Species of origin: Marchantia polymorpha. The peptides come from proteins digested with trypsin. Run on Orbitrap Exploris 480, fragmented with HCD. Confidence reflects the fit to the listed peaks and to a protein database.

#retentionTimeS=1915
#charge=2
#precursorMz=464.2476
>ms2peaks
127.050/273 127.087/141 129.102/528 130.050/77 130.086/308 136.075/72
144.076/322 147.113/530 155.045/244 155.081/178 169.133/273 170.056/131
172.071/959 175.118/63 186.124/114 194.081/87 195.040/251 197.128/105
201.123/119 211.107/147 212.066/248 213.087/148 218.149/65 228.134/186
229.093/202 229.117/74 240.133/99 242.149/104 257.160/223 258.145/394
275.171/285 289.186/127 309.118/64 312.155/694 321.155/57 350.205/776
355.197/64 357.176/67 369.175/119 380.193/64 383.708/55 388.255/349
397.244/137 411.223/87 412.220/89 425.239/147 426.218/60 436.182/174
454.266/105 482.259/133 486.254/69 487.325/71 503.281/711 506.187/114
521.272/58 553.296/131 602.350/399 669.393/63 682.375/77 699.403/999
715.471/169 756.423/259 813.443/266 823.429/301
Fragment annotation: 147.113 [y1 +K], 275.171 [y2 +Q], 388.255 [y3 +I], 503.281 [y4 +D], 602.350 [y5 +V], 699.403 [y6 +P], 350.205 [y6++], 756.423 [y7 +G], 813.443 [y8 +G], 172.071 [b2 +NG], 229.093 [b3 +G], 129.102 [y1-H2O], 130.086 [y1-NH3], 257.160 [y2-H2O], 258.145 [y2-NH3], 486.254 [y4-NH3], 682.375 [y6-NH3], 155.045 [b2-NH3], 212.066 [b3-NH3], 309.118 [b4-NH3], 144.076 [a2], 127.087 [GP-CO internal], 155.081 [GP internal], 169.133 [PV-CO internal], 197.128 [PV internal], 201.123 [DI-CO internal], 229.117 [DI internal], 242.149 [IQ internal], 312.155 [PVD internal], 357.176 [DIQ internal], 369.175 [GPVD internal], 425.239 [PVDI internal], 553.296 [PVDIQ internal]
Proposed sequence: NGGPVDIQK 99%
Modifications: none; Calculated monoisotopic mass: 926.4821 Da; Precursor error: -1.6 ppm; Cleavages seen: 8 of 8; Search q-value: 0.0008; Order not fixed by the main ion series: none